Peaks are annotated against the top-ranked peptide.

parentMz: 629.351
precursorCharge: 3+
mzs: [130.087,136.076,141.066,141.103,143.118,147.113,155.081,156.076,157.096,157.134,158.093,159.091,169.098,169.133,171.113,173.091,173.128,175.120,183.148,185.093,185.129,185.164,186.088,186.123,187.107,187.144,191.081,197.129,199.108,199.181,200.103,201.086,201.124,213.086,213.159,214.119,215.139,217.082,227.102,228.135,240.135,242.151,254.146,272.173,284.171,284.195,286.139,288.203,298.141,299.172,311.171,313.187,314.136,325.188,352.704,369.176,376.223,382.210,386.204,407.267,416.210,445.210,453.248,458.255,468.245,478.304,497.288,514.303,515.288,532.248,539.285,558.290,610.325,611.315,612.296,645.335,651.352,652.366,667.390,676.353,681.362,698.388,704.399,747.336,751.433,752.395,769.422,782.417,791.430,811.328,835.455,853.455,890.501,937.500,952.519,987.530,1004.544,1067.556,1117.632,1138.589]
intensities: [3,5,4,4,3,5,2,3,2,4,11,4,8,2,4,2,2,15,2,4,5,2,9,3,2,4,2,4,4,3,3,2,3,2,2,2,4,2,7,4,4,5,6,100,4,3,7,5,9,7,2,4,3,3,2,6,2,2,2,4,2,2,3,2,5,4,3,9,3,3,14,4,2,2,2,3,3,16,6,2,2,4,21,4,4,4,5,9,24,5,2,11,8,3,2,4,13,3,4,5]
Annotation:
  147.113 y1 +K
  407.267 y3 +FL
  478.304 y4 +A
  704.399 y6 +PE
  352.704 y6^2
  791.430 y7 +S
  890.501 y8 +V
  1004.544 y9 +N
  1117.632 y10 +L
  186.088 b2 +NA
  299.172 b3 +L
  386.204 b4 +S
  698.388 b8
  769.422 b9 +A
  130.087 y1-NH3
  369.176 b4-NH3
  610.325 b7-NH3
  681.362 b8-NH3
  752.395 b9-NH3
  158.093 a2
  200.103 internal GAA
  242.151 internal ALG
  298.141 internal PEA
  313.187 internal ALGA
  314.136 internal SPE
  445.210 internal PEAF
  558.290 internal PEAFL
Call: NALSALGAALNVSPEAFLK, probability 99%
Mods: none | Intensity explained: 30% | Bond coverage: 12 of 18 | From protein: Thioredoxin-like fold domain-containing protein (SRIMR7_30705, A0ABY3Z8A5) | Protein's organism: Streptomyces rimosus | Measured neutral mass: 1885.031 Da

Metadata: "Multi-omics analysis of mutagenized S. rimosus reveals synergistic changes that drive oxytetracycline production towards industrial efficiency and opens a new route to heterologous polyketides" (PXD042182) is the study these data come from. Derived from Streptomyces rimosus subsp. rimosus. Peptides were generated by digestion with trypsin. Which instrument? Q Exactive HF. Where isotope peaks gave a fragment's charge, it was converted to its singly charged m/z.